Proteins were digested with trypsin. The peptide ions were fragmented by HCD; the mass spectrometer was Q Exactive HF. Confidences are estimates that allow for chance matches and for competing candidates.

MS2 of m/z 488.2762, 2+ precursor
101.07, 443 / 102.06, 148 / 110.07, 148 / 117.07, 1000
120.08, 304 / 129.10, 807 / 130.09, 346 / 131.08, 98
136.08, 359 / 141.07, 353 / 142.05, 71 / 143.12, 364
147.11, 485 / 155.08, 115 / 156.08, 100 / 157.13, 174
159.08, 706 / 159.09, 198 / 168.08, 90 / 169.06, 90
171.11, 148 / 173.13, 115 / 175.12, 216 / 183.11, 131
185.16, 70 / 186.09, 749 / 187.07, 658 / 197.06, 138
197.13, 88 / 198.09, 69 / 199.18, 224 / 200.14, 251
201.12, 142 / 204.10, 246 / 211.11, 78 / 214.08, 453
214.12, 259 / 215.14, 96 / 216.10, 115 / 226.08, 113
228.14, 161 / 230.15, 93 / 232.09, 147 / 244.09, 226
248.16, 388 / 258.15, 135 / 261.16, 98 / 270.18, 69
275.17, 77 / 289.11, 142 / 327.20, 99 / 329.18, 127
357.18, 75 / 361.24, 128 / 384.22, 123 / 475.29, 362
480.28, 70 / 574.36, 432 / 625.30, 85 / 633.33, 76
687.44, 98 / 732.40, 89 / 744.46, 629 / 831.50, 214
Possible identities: {"(+57.02)-SSGLVNITK": 0.85}
Elemental formula: C41H74N12O15; Intensity explained: 44%; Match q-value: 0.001; Neutral mass: 974.538 Da; Stretches of unproven order: none
Identified fragments:
117.07  a1
129.10  y1-H2O
744.46  y7
147.11  y1
214.08  b2-H2O
574.36  y5
248.16  y2
475.29  y4
130.09  y1-NH3
204.10  a2
831.50  y8
232.09  b2
289.11  b3
258.15  SGL internal
361.24  y3
329.18  NIT internal
384.22  GLVN internal
327.20  LVN internal
687.44  y6
230.15  y2-H2O
270.18  GLV internal